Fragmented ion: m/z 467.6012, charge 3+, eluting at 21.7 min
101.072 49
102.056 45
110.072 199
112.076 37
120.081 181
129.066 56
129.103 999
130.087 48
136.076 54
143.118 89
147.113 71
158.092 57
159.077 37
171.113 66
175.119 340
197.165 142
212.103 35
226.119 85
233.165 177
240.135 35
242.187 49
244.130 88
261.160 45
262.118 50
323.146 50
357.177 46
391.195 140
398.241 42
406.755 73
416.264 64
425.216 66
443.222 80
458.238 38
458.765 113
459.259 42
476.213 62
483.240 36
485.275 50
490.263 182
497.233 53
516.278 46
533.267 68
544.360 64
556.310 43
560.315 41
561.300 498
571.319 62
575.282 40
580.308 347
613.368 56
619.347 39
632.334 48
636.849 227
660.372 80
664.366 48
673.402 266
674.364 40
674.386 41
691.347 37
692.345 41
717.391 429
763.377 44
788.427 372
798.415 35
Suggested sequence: KIGADKAGVAVTDR, 99%
Modified residues: none | Formula: C59H105N19O20 | Calculated monoisotopic mass: 1399.7783 Da | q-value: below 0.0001
What each peak is: 175.119 y1+; 391.195 y3+; 490.263 y4+; 561.300 y5+; 660.372 y6+; 717.391 y7+; 788.427 y8+; 458.765 y9++; 516.278 y10++; 580.308 y12++; 636.849 y13++; 242.187 b2+; 485.275 b5+; 613.368 b6+; 158.092 y1-NH3+; 101.072 internal-GA-CO; 129.066 internal-GA; 143.118 internal-IG-CO; 171.113 internal-IG; 244.130 internal-DK; 357.177 internal-IGAD

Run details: The material is from Burkholderia sp. H5.7(2011). Conditions of this sample: strain: SRS-46; genome: SAMN08567954; material: cells; treatment: untreated (no uranium); dose: 0 µM uranium; time: 1 day; medium: 4 M medium with 0.04% yeast extract. Cleavage enzyme: trypsin. Measurements were performed with Q Exactive as the instrument.